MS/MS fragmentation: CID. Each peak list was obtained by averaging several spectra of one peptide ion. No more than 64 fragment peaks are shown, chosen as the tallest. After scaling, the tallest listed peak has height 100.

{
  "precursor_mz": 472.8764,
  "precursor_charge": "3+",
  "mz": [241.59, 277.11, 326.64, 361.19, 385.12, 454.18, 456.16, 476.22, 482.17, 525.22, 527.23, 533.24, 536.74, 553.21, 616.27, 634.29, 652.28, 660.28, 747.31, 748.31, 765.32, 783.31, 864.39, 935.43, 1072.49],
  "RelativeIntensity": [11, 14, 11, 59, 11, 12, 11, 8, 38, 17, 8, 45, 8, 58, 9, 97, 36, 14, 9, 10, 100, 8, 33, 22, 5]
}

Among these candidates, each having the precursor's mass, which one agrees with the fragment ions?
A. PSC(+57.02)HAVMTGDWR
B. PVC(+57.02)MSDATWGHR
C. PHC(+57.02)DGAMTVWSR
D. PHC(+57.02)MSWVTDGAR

Option A.

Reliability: near certain, 99%
Fragment ions:
361.19: y2
476.22: y3
533.24: y4
634.29: y5
765.32: y6
864.39: y7
935.43: y8
1072.49: y9
536.74: y9(2+)
660.28: y11(2+)
482.17: b4
241.59: b4(2+)
553.21: b5
277.11: b5(2+)
652.28: b6
326.64: b6(2+)
783.31: b7
616.27: y5-H2O
747.31: y6-H2O
748.31: y6-NH3
454.18: a4
525.22: a5
385.12: internal-SC(+57.02)H
456.16: internal-SC(+57.02)HA